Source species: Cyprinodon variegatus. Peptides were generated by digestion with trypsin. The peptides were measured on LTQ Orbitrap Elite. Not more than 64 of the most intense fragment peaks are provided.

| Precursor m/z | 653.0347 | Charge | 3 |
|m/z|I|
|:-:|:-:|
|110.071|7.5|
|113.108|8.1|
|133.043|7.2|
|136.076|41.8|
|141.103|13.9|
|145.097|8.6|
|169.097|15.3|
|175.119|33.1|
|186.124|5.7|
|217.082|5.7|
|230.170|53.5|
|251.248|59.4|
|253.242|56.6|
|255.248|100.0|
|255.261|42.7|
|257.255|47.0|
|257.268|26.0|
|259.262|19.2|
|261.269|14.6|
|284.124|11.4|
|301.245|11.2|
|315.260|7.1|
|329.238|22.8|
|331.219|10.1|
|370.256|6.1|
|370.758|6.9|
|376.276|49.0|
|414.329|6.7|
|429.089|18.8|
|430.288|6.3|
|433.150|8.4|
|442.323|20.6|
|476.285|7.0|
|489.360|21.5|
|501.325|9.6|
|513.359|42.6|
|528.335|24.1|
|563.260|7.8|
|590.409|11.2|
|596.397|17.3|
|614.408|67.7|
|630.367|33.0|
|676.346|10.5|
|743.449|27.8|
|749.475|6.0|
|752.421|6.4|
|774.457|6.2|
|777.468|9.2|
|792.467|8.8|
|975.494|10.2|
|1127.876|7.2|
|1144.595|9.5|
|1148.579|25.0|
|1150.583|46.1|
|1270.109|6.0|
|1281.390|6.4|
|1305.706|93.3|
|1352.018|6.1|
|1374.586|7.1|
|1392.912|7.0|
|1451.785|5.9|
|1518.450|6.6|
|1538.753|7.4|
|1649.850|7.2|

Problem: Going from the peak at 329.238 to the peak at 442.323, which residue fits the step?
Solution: Observed 113.085, residue mass 113.084, matched to leucine or isoleucine (L/I).

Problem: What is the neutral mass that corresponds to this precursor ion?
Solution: 1956.082 Da, where the mass equals 3 times (m/z − 1.00728).

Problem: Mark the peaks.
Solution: b4 (614.408); tag ion (230.170); y1 (376.276); b3 (513.359); imm Y (136.076); b1 (329.238); y2 (489.360); b2 (442.323); b4-18 (596.397); a1 (301.245); y3 (590.409); b5 (777.468); y5 (792.467); a2 (414.329); y5-18 (774.457); a5 (749.475)

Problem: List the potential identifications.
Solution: (tmt)-VIATYTATDSDTLK(tmt)
P(correct): 0.99

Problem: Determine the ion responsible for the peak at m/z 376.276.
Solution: The peak at m/z 376.276 belongs to y1, i.e. the last residue (K), charge 1+.

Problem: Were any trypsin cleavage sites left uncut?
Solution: No missed sites.

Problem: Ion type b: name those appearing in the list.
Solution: b1, b2, b3, b4 and b5.